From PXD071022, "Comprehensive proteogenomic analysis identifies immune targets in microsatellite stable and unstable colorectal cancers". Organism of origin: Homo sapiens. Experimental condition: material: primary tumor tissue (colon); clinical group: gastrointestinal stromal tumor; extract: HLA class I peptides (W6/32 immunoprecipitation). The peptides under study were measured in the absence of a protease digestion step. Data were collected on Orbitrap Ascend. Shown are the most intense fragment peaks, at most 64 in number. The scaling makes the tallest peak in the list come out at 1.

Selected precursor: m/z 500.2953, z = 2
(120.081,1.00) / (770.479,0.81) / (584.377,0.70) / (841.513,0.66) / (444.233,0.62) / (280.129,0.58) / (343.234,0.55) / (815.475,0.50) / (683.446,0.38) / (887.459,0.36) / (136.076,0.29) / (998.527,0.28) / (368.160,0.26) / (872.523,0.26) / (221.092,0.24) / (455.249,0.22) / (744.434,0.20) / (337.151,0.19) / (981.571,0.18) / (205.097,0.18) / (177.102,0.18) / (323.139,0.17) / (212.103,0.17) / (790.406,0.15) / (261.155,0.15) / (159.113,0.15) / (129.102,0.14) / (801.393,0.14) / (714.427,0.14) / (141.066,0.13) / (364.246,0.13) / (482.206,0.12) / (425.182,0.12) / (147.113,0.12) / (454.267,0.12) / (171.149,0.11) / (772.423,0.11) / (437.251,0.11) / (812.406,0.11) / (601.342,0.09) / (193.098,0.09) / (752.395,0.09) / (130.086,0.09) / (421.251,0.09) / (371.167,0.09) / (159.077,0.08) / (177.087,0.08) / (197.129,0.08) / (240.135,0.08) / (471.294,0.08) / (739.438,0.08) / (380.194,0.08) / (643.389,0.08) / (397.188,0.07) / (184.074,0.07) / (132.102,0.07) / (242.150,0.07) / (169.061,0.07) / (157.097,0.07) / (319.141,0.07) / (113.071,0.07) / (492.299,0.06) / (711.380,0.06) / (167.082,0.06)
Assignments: 770.479 y7 | 584.377 y5 | 841.513 y8 | 343.234 y3 | 683.446 y6 | 212.103 b3-18 | 129.102 y1-18 | 141.066 b2-18 | 147.113 y1 | 454.267 y4-17 | 130.086 y1-17 | 159.077 b2 | 471.294 y4
Proposed peptides:
1. GTASVLQPVK - 99%
Mods: none | Elemental formula: C44H78N12O14 | Share of listed intensity explained: 31% | Species: Homo sapiens